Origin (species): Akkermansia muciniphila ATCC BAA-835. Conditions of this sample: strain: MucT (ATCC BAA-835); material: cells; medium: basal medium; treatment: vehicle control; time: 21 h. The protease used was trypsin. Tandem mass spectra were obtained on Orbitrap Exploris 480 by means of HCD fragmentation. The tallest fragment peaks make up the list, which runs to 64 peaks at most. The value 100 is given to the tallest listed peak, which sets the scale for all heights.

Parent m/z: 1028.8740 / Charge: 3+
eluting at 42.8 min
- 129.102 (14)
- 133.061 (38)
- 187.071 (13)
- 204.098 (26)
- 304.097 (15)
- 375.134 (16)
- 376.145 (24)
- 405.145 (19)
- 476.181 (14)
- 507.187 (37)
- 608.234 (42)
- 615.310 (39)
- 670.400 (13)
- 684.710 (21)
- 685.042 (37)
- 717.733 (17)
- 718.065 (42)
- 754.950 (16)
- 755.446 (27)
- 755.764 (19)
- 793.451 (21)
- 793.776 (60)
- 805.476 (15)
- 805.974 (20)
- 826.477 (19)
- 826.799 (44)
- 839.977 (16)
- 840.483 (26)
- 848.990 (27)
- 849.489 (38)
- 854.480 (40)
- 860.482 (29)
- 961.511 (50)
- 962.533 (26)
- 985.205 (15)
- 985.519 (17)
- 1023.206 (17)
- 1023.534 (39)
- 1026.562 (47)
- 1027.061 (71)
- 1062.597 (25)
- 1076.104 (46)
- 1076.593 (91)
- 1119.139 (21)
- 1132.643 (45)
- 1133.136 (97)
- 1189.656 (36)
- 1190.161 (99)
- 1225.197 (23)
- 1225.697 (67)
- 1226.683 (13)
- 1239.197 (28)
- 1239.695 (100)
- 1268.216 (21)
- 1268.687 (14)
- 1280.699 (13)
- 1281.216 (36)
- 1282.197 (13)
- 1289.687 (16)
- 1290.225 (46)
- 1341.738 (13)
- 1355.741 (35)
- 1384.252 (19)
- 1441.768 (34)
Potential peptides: {"TLREDGVRKVLAGLTSPEEVLNVTMGDAN": "90%"}
Molecular formula: C130H222N38O46S; Calculated monoisotopic mass: 3083.5921 Da; Matched intensity: 46%; Cleavages seen: 12 of 28; Source protein: Type II secretion system protein E (Amuc_1586, B2ULL9); Protein positions: 518-546; Organism: Akkermansia muciniphila; Neutral mass: 3083.600 Da; Residues the ladder does not order: T1-D5, G6-L14, P17-E19, V20-L21, G26-D27
Annotation:
1190.161,b22++ 13C
1133.136,b21++ 13C
1027.061,b19++ 13C
1026.562,b19++
1132.643,b21++
608.234,y6
1023.534,p-NH3+++ 13C
615.310,b5
849.489,b16++ 13C
133.061,y1
507.187,y5
1189.656,b22++
1239.197,b23++
848.990,b16++
755.446,b14++ 13C
204.098,y2
840.483,b16-NH3++
376.145,y4
805.974,b15++ 13C
405.145,internal TMGD
1023.206,p-NH3+++
375.134,internal MGDA
754.950,b14++
839.977,b16-H2O++
304.097,internal MGD
805.476,b15++
187.071,y2-NH3
1280.699,b24-H2O++